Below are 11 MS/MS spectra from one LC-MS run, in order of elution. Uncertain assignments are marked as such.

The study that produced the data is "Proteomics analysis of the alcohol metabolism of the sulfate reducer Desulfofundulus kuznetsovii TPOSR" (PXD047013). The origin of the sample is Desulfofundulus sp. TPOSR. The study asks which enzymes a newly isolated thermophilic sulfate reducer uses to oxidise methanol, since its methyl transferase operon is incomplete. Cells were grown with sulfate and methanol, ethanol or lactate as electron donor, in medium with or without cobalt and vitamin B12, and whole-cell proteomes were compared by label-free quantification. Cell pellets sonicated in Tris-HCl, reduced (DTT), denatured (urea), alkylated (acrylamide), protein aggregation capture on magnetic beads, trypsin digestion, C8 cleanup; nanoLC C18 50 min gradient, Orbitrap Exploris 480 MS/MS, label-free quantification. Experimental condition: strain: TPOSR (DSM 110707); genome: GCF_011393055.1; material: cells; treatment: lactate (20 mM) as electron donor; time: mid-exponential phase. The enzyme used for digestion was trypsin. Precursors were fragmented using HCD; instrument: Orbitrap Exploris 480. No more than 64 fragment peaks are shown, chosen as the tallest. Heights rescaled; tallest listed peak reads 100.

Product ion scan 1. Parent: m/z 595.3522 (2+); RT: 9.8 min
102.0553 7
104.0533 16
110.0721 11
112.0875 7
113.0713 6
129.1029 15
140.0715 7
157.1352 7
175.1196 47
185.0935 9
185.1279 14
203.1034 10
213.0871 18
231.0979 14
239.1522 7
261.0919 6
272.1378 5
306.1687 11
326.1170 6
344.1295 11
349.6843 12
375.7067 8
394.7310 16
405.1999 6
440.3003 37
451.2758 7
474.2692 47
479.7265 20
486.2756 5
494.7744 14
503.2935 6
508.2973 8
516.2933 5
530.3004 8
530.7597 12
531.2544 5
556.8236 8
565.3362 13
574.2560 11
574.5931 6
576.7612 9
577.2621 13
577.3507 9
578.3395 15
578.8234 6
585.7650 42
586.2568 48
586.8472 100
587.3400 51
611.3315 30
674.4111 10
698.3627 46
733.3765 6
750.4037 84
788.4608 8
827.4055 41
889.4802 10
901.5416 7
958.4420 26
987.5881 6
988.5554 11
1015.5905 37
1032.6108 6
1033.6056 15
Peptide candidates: {"RGILPLNHNR": "60%", "RGLLPLNHNR": "25%", "something unlisted": "15%"}
Assigned peaks under the best match:
* 175.12 = y1
* 750.40 = y6
* 375.71 = y6(2+)
* 1033.61 = y9
* 440.30 = b4
* 901.54 = b8
* 451.28 = b8(2+)
* 1015.59 = b9
* 508.30 = b9(2+)
* 272.14 = y2-NH3
* 733.38 = y6-NH3
* 987.59 = a9
* 586.85 = precursor-NH3(2+)
* 110.07 = H immonium
* 112.09 = R-NH3 immonium
Looks chimeric with: ETMESHGIER [z=2] - b2 231.10, y4 474.27, y5 611.33, y6 698.36, y7 827.41, y8 958.44

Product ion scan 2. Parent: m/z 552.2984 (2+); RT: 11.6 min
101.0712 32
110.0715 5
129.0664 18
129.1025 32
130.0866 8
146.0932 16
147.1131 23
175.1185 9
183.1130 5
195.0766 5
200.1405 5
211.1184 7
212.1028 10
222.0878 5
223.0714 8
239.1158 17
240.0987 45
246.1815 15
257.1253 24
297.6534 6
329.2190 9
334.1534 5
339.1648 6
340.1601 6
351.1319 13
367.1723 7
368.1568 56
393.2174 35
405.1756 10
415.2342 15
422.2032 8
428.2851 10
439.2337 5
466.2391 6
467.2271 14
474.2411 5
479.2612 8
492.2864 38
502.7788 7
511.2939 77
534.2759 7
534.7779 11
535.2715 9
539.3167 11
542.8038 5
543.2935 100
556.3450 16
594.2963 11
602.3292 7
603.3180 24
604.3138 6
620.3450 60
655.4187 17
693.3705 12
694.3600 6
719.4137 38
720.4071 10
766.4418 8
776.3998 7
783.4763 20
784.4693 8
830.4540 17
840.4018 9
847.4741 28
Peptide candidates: {"QQQVQVM(+15.99)VK": "99%"}
Intensity explained: 68%
Bond coverage: 7 of 8
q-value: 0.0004
Assigned peaks:
* 147.11 = y1
* 246.18 = y2
* 393.22 = y3
* 492.29 = y4
* 620.35 = y5
* 719.41 = y6
* 847.47 = y7
* 257.13 = b2
* 129.10 = y1-H2O
* 130.09 = y1-NH3
* 329.22 = y3-CH4SO
* 428.29 = y4-CH4SO
* 556.35 = y5-CH4SO
* 603.32 = y5-NH3
* 655.42 = y6-CH4SO
* 783.48 = y7-CH4SO
* 830.45 = y7-NH3
* 239.12 = b2-H2O
* 240.10 = b2-NH3
* 367.17 = b3-H2O
* 368.16 = b3-NH3
* 466.24 = b4-H2O
* 467.23 = b4-NH3
* 594.30 = b5-H2O
* 693.37 = b6-H2O
* 694.36 = b6-NH3
* 840.40 = b7-H2O
* 101.07 = a1
* 543.29 = precursor-H2O(2+)
* 474.24 = internal VQVM(+15.99)

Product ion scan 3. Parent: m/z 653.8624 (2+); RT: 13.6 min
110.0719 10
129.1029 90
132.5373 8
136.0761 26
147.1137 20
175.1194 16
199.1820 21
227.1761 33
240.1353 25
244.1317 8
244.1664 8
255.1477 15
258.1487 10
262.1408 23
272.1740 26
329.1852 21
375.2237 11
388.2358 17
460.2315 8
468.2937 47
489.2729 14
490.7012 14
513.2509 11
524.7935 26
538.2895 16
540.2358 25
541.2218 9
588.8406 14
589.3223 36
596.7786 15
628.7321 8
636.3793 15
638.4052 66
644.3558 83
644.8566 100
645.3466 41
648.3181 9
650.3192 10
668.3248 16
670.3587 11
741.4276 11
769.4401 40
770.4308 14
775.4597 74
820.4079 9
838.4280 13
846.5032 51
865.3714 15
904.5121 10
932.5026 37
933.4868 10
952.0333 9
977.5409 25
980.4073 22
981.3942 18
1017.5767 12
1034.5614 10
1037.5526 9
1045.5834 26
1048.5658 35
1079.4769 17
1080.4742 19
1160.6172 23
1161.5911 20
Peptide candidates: {"IRNANTVYLDK": "99%"}
Intensity explained: 31%
Bond coverage: 5 of 10
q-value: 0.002
Assigned peaks:
* 147.11 = y1
* 262.14 = y2
* 375.22 = y3
* 538.29 = y4
* 670.36 = b6
* 769.44 = b7
* 932.50 = b8
* 1045.58 = b9
* 1160.62 = b10
* 129.10 = y1-H2O
* 244.13 = y2-H2O
* 644.86 = precursor-H2O(2+)
* 645.35 = precursor-NH3(2+)
* 136.08 = Y immonium

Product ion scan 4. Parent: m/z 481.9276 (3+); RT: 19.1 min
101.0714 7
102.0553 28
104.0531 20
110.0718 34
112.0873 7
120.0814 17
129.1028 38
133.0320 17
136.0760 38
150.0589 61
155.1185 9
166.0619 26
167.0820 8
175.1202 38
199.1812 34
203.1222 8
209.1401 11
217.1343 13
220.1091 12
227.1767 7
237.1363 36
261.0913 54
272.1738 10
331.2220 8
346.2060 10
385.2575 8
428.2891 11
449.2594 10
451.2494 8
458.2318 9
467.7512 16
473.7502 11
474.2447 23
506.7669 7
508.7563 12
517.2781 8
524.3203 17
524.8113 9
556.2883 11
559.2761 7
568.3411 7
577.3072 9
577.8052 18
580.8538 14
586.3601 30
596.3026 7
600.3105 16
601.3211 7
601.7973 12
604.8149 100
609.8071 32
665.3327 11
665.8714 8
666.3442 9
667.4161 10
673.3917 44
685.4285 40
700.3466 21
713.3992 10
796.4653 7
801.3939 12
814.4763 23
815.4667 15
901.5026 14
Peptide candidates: {"LLTTTHLM(+15.99)GGLDR": "90%"}
Intensity explained: 16%
Bond coverage: 4 of 12
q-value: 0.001
Assigned peaks:
* 175.12 = y1
* 517.28 = y5
* 227.18 = b2
* 577.81 = b11(2+)
* 600.31 = y6-CH4SO
* 713.40 = y7-CH4SO
* 199.18 = a2
* 104.05 = M immonium
* 110.07 = H immonium
* 112.09 = R-NH3 immonium

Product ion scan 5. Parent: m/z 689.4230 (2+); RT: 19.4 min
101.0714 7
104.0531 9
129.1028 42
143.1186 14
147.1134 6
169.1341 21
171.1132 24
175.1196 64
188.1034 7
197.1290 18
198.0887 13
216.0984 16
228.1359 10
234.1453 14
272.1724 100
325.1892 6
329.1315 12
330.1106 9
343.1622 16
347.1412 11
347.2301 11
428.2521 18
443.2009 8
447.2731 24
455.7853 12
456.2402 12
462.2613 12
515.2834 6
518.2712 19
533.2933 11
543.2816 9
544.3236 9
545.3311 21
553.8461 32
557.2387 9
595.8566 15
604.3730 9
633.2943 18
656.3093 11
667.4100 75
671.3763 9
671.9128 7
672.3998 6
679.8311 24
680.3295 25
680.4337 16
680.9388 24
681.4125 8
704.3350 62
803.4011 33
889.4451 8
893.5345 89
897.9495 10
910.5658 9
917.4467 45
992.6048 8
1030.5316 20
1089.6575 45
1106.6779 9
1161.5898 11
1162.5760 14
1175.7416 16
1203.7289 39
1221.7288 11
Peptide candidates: {"GLTPVPIRGQIAR": "90%"}
Intensity explained: 33%
Bond coverage: 5 of 12
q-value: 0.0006
Assigned peaks:
* 175.12 = y1
* 544.32 = y5
* 910.57 = y8
* 455.79 = y8(2+)
* 1106.68 = y10
* 553.85 = y10(2+)
* 604.37 = y11(2+)
* 171.11 = b2
* 1203.73 = b12
* 893.53 = y8-NH3
* 447.27 = y8-NH3(2+)
* 992.60 = y9-NH3
* 1089.66 = y10-NH3
* 545.33 = y10-NH3(2+)
* 595.86 = y11-NH3(2+)
* 143.12 = a2
* 101.07 = Q immonium

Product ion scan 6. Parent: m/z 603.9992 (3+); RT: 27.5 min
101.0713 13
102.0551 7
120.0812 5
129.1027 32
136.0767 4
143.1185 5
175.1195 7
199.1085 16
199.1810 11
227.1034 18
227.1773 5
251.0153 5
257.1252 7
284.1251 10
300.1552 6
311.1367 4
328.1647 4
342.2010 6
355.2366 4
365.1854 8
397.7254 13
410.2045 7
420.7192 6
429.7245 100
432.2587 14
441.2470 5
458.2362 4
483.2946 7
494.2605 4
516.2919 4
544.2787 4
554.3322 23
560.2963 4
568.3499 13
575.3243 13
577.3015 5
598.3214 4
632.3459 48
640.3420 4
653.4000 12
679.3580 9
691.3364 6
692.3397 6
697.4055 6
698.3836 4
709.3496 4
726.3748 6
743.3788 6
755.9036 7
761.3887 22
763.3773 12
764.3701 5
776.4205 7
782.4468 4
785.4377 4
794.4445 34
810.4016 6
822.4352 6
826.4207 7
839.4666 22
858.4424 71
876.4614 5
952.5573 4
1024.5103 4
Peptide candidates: {"IIQQAVEGLPEGPIM(+15.99)AK": "99%"}
Intensity explained: 76%
Bond coverage: 12 of 16
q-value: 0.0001
Assigned peaks:
* 365.19 = y3
* 575.32 = y5
* 632.35 = y6
* 761.39 = y7
* 858.44 = y8
* 429.72 = y8(2+)
* 227.18 = b2
* 355.24 = b3
* 483.29 = b4
* 554.33 = b5
* 653.40 = b6
* 782.45 = b7
* 839.47 = b8
* 952.56 = b9
* 129.10 = y1-H2O
* 568.35 = y6-CH4SO
* 743.38 = y7-H2O
* 794.44 = y8-CH4SO
* 397.73 = y8-CH4SO(2+)
* 420.72 = y8-H2O(2+)
* 822.44 = b8-NH3
* 199.18 = a2
* 598.32 = precursor-NH3(3+)
* 199.11 = internal PE-CO
* 227.10 = internal PE
* 257.13 = internal QQ
* 284.13 = internal PEG
* 300.16 = internal AVE
* 328.16 = internal QQA
* 441.25 = internal IQQA
* 494.26 = internal PEGPI
* 101.07 = Q immonium
* 102.06 = E immonium

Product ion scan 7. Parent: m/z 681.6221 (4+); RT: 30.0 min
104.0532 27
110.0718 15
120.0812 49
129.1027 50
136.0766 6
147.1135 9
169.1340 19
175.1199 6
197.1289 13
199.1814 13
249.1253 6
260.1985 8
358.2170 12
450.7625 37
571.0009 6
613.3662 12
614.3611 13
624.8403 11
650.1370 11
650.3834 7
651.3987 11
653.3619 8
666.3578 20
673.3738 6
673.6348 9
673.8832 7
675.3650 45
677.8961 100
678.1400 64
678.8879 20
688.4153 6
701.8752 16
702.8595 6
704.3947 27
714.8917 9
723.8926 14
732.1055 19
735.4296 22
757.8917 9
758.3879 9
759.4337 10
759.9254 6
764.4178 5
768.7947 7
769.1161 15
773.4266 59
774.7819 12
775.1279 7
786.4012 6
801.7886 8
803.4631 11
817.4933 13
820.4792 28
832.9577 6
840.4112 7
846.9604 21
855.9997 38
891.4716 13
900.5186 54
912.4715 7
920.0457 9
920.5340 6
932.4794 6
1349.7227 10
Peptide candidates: {"AGVLHTLRGDVETPVFMPVGTQATVK": "90%"}
Intensity explained: 42%
Bond coverage: 9 of 25
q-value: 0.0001
Assigned peaks:
* 147.11 = y1
* 704.39 = y7
* 803.46 = y8
* 900.52 = y9
* 450.76 = y9(2+)
* 624.84 = b12(2+)
* 1349.72 = b13
* 675.37 = b13(2+)
* 723.89 = b14(2+)
* 773.43 = b15(2+)
* 846.96 = b16(2+)
* 129.10 = y1-H2O
* 666.36 = b13-H2O(2+)
* 714.89 = b14-H2O(2+)
* 764.42 = b15-H2O(2+)
* 104.05 = M immonium
* 110.07 = H immonium
* 120.08 = F immonium

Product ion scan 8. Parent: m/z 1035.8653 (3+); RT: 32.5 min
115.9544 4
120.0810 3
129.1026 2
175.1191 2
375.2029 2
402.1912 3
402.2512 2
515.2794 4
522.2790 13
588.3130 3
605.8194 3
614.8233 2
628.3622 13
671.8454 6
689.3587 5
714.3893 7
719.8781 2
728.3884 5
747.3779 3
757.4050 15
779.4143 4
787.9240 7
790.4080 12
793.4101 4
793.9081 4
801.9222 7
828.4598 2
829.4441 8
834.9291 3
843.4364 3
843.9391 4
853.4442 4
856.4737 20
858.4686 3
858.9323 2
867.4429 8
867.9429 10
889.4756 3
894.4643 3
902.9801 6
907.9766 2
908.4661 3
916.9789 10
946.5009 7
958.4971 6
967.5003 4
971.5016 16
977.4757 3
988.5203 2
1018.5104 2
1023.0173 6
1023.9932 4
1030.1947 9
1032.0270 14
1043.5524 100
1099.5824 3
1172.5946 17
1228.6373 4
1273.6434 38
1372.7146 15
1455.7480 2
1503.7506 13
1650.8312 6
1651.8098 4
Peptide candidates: {"MNKILEVDRENLFMVTEPGVTTGEVQR": "99%"}
Intensity explained: 70%
Bond coverage: 16 of 26
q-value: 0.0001
Assigned peaks:
* 175.12 = y1
* 402.25 = y3
* 588.31 = y5
* 689.36 = y6
* 790.41 = y7
* 889.48 = y8
* 946.50 = y9
* 1043.55 = y10
* 522.28 = y10(2+)
* 1172.59 = y11
* 1273.64 = y12
* 1372.71 = y13
* 1503.75 = y14
* 1650.83 = y15
* 828.46 = b7
* 1228.64 = b10
* 614.82 = b10(2+)
* 671.85 = b11(2+)
* 728.39 = b12(2+)
* 801.92 = b13(2+)
* 867.44 = b14(2+)
* 916.98 = b15(2+)
* 967.50 = b16(2+)
* 1032.03 = b17(2+)
* 605.82 = b10-H2O(2+)
* 719.88 = b12-NH3(2+)
* 793.41 = b13-NH3(2+)
* 858.93 = b14-NH3(2+)
* 907.98 = b15-H2O(2+)
* 908.47 = b15-NH3(2+)
* 958.50 = b16-H2O(2+)
* 1023.02 = b17-H2O(2+)
* 1030.19 = precursor-NH3(3+)
* 375.20 = internal NLF
* 120.08 = F immonium
* 793.91 = b13-NH3(2+) 13C
* 867.94 = b14(2+) 13C

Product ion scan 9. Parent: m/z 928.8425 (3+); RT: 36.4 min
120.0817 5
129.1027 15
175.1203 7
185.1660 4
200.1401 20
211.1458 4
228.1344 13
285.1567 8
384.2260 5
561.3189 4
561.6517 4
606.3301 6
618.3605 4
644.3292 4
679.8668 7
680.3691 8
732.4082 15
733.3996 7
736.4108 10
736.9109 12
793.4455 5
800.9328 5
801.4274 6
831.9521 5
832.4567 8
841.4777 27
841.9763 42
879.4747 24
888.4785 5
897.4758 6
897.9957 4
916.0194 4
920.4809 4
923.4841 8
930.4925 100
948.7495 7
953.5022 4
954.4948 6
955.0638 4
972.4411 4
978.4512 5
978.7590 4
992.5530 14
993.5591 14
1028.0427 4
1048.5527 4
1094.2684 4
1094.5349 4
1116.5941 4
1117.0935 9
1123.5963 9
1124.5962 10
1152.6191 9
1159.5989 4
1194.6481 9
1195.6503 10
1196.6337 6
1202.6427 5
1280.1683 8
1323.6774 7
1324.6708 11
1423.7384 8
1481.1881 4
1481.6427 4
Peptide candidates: {"NIGVVAHGGAGKTSLVEAMLFNTGAITR": "90%"}
Intensity explained: 31%
Bond coverage: 11 of 27
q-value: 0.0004
Assigned peaks:
* 175.12 = y1
* 618.36 = y6
* 732.41 = y7
* 879.47 = y8
* 992.55 = y9
* 1123.60 = y10
* 1194.65 = y11
* 1323.68 = y12
* 228.13 = b2
* 285.16 = b3
* 384.23 = b4
* 953.50 = b20(2+)
* 200.14 = a2
* 120.08 = F immonium
* 993.56 = y9 13C
* 1124.60 = y10 13C
* 1195.65 = y11 13C
* 1324.67 = y12 13C

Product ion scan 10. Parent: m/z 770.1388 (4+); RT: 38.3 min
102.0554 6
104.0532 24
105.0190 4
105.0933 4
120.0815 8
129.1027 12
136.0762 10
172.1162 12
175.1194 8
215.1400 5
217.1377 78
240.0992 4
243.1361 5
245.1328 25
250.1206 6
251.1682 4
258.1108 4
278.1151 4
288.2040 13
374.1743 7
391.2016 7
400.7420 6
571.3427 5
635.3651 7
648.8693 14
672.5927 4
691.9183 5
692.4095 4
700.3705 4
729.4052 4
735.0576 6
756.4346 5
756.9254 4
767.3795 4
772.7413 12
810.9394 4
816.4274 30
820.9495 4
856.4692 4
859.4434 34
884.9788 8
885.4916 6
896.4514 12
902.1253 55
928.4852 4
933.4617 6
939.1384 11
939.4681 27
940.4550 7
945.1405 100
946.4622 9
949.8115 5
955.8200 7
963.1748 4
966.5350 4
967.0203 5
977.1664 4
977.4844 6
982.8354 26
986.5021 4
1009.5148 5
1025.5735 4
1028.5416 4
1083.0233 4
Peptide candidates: {"MLEQEMNNRYGAEEIQVLEGLEAVRR": "99%"}
Intensity explained: 66%
Bond coverage: 16 of 25
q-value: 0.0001
Assigned peaks:
* 175.12 = y1
* 251.17 = y4(2+)
* 400.74 = y7(2+)
* 571.34 = y10(2+)
* 635.37 = y11(2+)
* 691.92 = y12(2+)
* 756.43 = y13(2+)
* 820.95 = y14(2+)
* 856.47 = y15(2+)
* 884.98 = y16(2+)
* 772.74 = y20(3+)
* 816.43 = y21(3+)
* 859.44 = y22(3+)
* 902.13 = y23(3+)
* 945.14 = y24(3+)
* 982.84 = y25(3+)
* 245.13 = b2
* 374.17 = b3
* 1025.57 = y9-NH3
* 217.14 = a2
* 215.14 = internal LE-CO
* 240.10 = internal EQ-H2O
* 243.14 = internal LE
* 258.11 = internal EQ
* 102.06 = E immonium
* 104.05 = M immonium
* 136.08 = Y immonium

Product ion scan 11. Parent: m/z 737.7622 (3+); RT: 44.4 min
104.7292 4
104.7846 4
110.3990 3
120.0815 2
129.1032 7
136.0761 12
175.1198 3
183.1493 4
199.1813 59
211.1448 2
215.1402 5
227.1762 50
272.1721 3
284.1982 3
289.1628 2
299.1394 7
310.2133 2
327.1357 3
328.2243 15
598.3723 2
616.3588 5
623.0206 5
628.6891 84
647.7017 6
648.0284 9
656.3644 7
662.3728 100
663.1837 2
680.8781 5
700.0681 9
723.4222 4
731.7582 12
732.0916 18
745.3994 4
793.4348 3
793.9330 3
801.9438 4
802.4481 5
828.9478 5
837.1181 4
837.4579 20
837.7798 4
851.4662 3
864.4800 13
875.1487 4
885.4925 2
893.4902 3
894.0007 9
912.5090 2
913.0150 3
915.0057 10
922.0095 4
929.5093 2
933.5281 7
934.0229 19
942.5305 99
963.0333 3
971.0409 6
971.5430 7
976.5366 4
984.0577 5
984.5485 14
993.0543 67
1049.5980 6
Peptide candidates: {"LITPIAIEEGLRFAIREGGR": "99%"}
Intensity explained: 81%
Bond coverage: 11 of 19
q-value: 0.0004
Assigned peaks:
* 175.12 = y1
* 289.16 = y3
* 616.36 = y11(2+)
* 680.88 = y12(2+)
* 745.40 = y13(2+)
* 801.94 = y14(2+)
* 837.46 = y15(2+)
* 894.00 = y16(2+)
* 942.53 = y17(2+)
* 628.69 = y17(3+)
* 993.05 = y18(2+)
* 662.37 = y18(3+)
* 1049.60 = y19(2+)
* 700.07 = y19(3+)
* 227.18 = b2
* 328.22 = b3
* 793.43 = y14-NH3(2+)
* 828.95 = y15-NH3(2+)
* 885.49 = y16-NH3(2+)
* 933.53 = y17-H2O(2+)
* 934.02 = y17-NH3(2+)
* 984.06 = y18-H2O(2+)
* 984.55 = y18-NH3(2+)
* 310.21 = b3-H2O
* 199.18 = a2
* 731.76 = precursor-H2O(3+)
* 732.09 = precursor-NH3(3+)
* 183.15 = internal PI-CO
* 211.14 = internal PI
* 215.14 = internal IT
* 120.08 = F immonium
* 793.93 = y14-NH3(2+) 13C
* 802.45 = y14(2+) 13C